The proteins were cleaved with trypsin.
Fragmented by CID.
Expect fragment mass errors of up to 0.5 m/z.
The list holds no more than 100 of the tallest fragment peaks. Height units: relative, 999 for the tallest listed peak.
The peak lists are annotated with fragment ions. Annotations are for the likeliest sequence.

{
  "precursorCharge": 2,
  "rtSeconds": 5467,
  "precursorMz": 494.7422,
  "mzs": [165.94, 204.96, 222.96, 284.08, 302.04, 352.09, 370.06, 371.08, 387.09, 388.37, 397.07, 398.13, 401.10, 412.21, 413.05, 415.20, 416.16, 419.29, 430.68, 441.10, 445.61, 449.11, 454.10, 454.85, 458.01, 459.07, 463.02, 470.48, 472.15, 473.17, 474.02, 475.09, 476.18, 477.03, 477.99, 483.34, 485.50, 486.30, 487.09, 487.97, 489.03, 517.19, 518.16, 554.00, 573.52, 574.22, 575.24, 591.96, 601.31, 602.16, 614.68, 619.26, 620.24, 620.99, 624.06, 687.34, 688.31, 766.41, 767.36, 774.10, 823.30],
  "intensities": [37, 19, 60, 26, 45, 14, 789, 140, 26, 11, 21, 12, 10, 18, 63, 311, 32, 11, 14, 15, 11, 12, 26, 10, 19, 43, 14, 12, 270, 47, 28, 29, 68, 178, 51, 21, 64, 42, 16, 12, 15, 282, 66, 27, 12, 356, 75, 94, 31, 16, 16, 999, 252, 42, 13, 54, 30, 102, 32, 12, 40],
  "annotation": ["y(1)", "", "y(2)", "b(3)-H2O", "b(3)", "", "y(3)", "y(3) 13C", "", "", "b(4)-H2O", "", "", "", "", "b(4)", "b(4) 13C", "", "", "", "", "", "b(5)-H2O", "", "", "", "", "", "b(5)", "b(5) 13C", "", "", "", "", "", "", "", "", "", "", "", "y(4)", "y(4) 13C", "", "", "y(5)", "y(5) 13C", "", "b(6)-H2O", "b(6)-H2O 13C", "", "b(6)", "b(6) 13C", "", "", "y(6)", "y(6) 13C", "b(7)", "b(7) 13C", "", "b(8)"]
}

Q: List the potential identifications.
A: {"ATELGFFGF": "high"}

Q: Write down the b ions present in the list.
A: b3, b4, b5, b6, b7 and b8.

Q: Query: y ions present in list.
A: y1, y2, y3, y4, y5 and y6.